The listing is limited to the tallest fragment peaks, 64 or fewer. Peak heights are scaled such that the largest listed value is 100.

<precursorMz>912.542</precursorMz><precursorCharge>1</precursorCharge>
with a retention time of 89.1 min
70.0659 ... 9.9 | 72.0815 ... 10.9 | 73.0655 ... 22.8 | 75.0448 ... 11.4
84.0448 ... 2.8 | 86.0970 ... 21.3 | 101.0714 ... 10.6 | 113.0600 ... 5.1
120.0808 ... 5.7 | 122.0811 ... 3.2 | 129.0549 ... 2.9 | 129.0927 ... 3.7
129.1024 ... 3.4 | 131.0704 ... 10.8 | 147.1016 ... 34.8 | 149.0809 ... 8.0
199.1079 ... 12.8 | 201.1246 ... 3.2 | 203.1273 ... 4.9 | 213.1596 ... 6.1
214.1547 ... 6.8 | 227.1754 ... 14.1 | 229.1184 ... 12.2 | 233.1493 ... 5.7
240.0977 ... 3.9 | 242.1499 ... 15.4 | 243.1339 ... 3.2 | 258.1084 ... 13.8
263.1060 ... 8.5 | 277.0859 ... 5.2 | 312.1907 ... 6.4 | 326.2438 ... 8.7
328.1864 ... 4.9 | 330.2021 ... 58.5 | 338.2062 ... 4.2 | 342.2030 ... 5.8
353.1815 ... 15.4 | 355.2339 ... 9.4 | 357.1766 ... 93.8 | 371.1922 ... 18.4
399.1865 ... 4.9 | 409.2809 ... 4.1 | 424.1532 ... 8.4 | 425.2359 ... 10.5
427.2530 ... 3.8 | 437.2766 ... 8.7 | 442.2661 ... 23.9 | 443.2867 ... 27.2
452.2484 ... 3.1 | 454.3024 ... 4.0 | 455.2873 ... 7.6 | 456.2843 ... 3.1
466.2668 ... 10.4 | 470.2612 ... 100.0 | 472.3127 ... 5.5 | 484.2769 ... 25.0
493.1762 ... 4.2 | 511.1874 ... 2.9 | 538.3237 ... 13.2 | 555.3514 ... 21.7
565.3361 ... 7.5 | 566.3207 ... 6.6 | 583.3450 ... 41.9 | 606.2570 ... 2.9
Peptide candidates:
1) VEQILPTL [good]
Modifications: none
Calculated mass: 911.5328 Da
Explained intensity: 70%
Bonds covered: 5 of 7
Protein: Importin subunit alpha-1 (KPNA2, P52292)
Protein positions: 249-256
Taxon: Homo sapiens
Neutral mass: 911.535 Da
Residues the ladder does not order: V1-E2, T7-L8
Ions assigned: 233.15 (y2); 330.20 (y3); 443.29 (y4); 229.12 (b2); 357.18 (b3); 470.26 (b4); 583.35 (b5); 312.19 (y3-H2O); 452.25 (b4-H2O); 565.34 (b5-H2O); 566.32 (b5-NH3); 201.12 (a2); 442.27 (a4); 555.35 (a5); 199.11 (internal-PT); 214.15 (internal-QI-CO); 227.18 (internal-IL); 240.10 (internal-EQ-H2O); 242.15 (internal-QI); 258.11 (internal-EQ); 353.18 (internal-EQI-H2O); 355.23 (internal-QIL); 371.19 (internal-EQI); 484.28 (internal-EQIL); 70.07 (immonium P); 72.08 (immonium V); 84.04 (immonium E-H2O); 86.10 (immonium L/I); 101.07 (immonium Q)

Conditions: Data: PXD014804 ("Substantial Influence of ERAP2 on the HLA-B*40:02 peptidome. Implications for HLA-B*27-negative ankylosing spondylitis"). Organism: Homo sapiens. Digestion protocol: none (no protease). Note that the data were acquired on Q Exactive with HCD fragmentation.